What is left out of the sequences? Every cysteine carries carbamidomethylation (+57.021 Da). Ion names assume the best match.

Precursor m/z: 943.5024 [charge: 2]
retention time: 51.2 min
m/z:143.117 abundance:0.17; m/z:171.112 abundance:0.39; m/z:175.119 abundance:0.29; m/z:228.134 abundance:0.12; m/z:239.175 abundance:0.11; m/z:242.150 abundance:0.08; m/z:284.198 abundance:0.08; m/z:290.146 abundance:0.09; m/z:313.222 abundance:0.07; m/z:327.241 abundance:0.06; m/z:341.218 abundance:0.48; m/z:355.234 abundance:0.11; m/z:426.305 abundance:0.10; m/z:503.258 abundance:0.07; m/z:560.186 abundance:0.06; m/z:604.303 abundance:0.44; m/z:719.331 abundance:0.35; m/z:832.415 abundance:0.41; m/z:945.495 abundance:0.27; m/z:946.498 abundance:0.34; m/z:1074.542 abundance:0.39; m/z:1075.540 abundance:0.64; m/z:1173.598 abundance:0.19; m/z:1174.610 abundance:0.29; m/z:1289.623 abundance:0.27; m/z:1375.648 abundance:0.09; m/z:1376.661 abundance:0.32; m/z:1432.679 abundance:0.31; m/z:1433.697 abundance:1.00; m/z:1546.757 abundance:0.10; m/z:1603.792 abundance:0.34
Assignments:
175.119  y1 +R
290.146  y2 +D
503.258  y4 +NV
604.303  y5 +T
719.331  y6 +D
832.415  y7 +L
945.495  y8 +I
1074.542  y9 +E
1432.679  y13
171.112  b2 +VA
284.198  b3 +L
341.218  b4 +G
143.117  a2
313.222  a4
228.134  int GLG
242.150  int ALG
355.234  int ALGL
Matches:
1. VALGLGSDVEILDTNVDR	90%
Precursor mass error: +5.8 ppm | Matched intensity: 51% | Bonds covered: 12 of 17 | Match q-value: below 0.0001 | Neutral mass: 1884.990 Da

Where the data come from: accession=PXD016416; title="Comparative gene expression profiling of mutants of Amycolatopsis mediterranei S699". The sample is from Amycolatopsis mediterranei S699. Sample conditions: material: cells. Digestion enzyme: trypsin. Run on Q Exactive.